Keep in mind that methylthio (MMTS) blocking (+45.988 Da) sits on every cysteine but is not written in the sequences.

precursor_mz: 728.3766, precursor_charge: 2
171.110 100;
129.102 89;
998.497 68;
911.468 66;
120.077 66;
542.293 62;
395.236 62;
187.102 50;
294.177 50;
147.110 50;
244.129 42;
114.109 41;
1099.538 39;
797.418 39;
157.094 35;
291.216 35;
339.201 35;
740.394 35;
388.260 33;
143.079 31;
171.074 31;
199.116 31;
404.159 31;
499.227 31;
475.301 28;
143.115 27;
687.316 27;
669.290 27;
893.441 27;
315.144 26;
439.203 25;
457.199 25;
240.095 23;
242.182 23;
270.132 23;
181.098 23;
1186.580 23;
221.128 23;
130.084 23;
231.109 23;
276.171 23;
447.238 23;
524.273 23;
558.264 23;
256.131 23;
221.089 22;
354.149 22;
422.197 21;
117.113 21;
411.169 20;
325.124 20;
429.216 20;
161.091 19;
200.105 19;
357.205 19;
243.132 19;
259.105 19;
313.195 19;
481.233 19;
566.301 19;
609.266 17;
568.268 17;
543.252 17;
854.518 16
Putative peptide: LGVSTSGGGPTFTFK, probability 99%
Modified residues: none; Elemental formula: C66H102N16O21; Precursor mass error: -1.3 ppm; Share of listed intensity explained: 49%; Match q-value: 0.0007; Source protein: Proteinase inhibitor I3, Kunitz legume (COLO4_17376, A0A1R3JCZ4); Residues: 186-200; Species: Corchorus olitorius; Precursor neutral mass: 1454.739 Da; Order taken from the database: L1-G2, P10-T11
Fragment ions:
171.110 100 (b2);
129.102 89 (y1-H2O);
998.497 68 (y10);
911.468 66 (y9);
120.077 66 (?);
542.293 62 (y4);
395.236 62 (y3);
187.102 50 (?);
294.177 50 (y2);
147.110 50 (y1);
244.129 42 (int. GVS);
114.109 41 (?);
1099.538 39 (y11);
797.418 39 (y7);
157.094 35 (?);
291.216 35 (?);
339.201 35 (b4-H2O);
740.394 35 (y6);
388.260 33 (?);
143.079 31 (?);
171.074 31 (?);
199.116 31 (?);
404.159 31 (?);
499.227 31 (?);
475.301 28 (?);
143.115 27 (a2);
687.316 27 (?);
669.290 27 (?);
893.441 27 (y9-H2O);
315.144 26 (?);
439.203 25 (?);
457.199 25 (?);
240.095 23 (?);
242.182 23 (a3);
270.132 23 (?);
181.098 23 (?);
1186.580 23 (y12);
221.128 23 (?);
130.084 23 (y1-NH3);
231.109 23 (?);
276.171 23 (y2-H2O);
447.238 23 (y9-H2O 2+);
524.273 23 (y4-H2O);
558.264 23 (?);
256.131 23 (int. GPT);
221.089 22 (?);
354.149 22 (?);
422.197 21 (?);
117.113 21 (?);
411.169 20 (?);
325.124 20 (?);
429.216 20 (?);
161.091 19 (?);
200.105 19 (?);
357.205 19 (b4);
243.132 19 (?);
259.105 19 (int. SGGG);
313.195 19 (?);
481.233 19 (?);
566.301 19 (?);
609.266 17 (?);
568.268 17 (?);
543.252 17 (?);
854.518 16 (?)

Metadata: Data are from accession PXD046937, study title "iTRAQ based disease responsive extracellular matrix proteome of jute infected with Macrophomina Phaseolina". Species: Corchorus olitorius. Experimental condition: run type: fraction series; material: seedling extracellular matrix; extract: CaCl2-extracted cell wall proteins; itraq mix: uninfected control (114), Macrophomina phaseolina infected 24 h (115), 48 h (116), 96 h (117); fraction: SCX fraction 8. The proteins had been digested by trypsin. Measurements were performed with TripleTOF 6600 as the instrument.